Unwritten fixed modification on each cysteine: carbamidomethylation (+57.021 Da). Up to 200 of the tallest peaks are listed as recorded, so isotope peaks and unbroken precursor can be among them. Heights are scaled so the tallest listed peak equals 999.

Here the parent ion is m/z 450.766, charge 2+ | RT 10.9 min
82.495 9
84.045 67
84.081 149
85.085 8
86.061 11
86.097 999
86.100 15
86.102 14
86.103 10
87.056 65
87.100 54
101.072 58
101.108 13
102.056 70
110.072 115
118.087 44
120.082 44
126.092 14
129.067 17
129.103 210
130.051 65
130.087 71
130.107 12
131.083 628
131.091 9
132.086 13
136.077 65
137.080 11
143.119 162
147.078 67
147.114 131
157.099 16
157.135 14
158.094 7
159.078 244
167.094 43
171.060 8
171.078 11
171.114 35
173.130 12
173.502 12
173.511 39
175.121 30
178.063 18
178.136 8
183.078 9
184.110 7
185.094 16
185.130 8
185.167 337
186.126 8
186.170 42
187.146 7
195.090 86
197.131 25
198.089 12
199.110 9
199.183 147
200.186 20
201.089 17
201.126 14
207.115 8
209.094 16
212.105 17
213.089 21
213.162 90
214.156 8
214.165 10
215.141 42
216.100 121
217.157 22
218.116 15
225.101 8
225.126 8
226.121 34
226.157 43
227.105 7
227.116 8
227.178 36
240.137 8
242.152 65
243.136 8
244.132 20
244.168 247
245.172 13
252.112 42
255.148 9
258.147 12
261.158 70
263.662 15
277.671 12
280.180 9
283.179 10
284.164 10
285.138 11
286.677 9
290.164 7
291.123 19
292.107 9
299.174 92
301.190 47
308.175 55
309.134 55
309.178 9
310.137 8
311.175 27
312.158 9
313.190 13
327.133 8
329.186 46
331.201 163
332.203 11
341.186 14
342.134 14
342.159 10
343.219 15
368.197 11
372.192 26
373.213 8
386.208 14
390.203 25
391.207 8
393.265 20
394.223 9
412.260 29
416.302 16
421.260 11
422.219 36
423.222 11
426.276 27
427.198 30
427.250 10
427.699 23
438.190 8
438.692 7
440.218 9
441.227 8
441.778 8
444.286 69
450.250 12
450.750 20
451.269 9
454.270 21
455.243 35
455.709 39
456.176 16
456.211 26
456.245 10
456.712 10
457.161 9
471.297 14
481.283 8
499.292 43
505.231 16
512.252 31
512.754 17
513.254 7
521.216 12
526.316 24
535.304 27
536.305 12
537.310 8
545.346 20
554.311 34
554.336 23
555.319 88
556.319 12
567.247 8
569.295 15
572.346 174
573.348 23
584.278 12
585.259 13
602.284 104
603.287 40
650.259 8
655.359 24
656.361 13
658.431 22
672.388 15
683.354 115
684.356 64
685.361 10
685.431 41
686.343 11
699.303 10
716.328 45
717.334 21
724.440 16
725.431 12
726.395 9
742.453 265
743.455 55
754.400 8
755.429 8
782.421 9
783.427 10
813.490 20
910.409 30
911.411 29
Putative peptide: SAGIQLSPK
Probability correct: 99%
Modifications: none | Molecular formula: C39H69N11O13 | Theoretical neutral mass: 899.5076 Da | Intensity explained: 55% | Bond coverage: 8 of 8 | Termini: one end was not made by the enzyme | Order not fixed by the main ion series: none
Annotated peaks: 86.097 immonium L/I; 131.083 a2; 742.453 y7; 244.168 y2; 159.078 b2; 129.103 y1-H2O; 572.346 y5; 331.201 y3; 143.119 int(GI-CO); 84.081 immonium K-NH3; 147.114 y1; 216.100 b3; 299.174 int(GIQ); 555.319 y5-NH3; 130.087 y1-NH3; 444.286 y4; 84.045 immonium Q-NH3; 242.152 int(IQ); 101.072 immonium Q; 743.455 y7 isotope; 301.190 a4; 329.186 b4; 226.157 y2-H2O; 685.431 y6; 171.114 int(GI); 412.260 int(GIQL); 311.175 b4-H2O; 426.276 y4-H2O; 554.336 y5-H2O; 573.348 y5 isotope; 813.490 y8; 129.067 int(AG); 185.094 int(SP); 724.440 y7-H2O; 157.099 int(SP-CO); 343.219 y6++; 201.126 int(LS); 245.172 y2 isotope; 101.108 immonium K; 132.086 a2 isotope; 313.190 y3-H2O; 198.089 b3-H2O; 725.431 y7-NH3; 130.107 y1-H2O isotope; 173.130 int(LS-CO); 277.671 y5-H2O++; 556.319 y5-NH3 isotope; 332.203 y3 isotope; 440.218 b5-NH3; 286.677 y5++; 131.091 y1-NH3 isotope; 214.156 int(IQ-CO); 85.085 immonium K-NH3 isotope

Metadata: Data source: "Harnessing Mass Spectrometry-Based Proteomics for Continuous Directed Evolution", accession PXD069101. The sample derives from Saccharomyces cerevisiae. Yeast OrthoRep populations carrying the Arabidopsis methionine synthases AtMS1 or AtMS2 were continuously evolved under rising selenomethionine in methionine-free medium. Label-free untargeted proteomics compared evolved with unevolved (starter) populations of each enzyme to assess target enzyme abundance and host methionine metabolic adaptation. Sample details: method: nano C18 LC, Orbitrap Fusion DDA, label-free. Protein digestion was performed with trypsin. Dissociation method: HCD.